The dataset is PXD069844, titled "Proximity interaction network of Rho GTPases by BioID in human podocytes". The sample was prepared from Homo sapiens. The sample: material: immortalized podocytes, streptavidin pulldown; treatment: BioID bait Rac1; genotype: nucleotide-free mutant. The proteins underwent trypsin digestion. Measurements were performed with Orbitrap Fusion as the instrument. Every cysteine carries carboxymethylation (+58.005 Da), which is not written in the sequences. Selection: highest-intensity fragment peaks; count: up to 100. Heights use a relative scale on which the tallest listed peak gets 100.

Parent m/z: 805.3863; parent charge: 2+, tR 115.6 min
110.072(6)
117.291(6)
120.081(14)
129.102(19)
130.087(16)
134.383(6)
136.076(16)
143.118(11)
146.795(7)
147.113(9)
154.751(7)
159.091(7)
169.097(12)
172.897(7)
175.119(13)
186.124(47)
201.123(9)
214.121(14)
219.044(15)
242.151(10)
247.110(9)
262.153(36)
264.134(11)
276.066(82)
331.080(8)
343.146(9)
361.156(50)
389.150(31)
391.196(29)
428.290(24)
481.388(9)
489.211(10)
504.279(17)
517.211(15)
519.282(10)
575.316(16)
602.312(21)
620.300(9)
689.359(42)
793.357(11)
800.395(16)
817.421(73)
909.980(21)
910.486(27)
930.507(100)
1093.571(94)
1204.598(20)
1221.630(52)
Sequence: CGGIQYLQNAIESR, 99%
Modified residues: only the fixed ones; Calculated monoisotopic mass: 1608.7566 Da
Assigned peaks:
136.076	Y immonium
175.119	y1
219.044	b2
242.151	int. IQ
262.153	y2
276.066	b3
361.156	a4
389.150	b4
391.196	y3
489.211	a5
504.279	y4
517.211	b5
575.316	y5
602.312	y10-H2O++
689.359	y6
793.357	b7
800.395	y7-NH3
817.421	y7
930.507	y8
1093.571	y9
1204.598	y10-NH3
1221.630	y10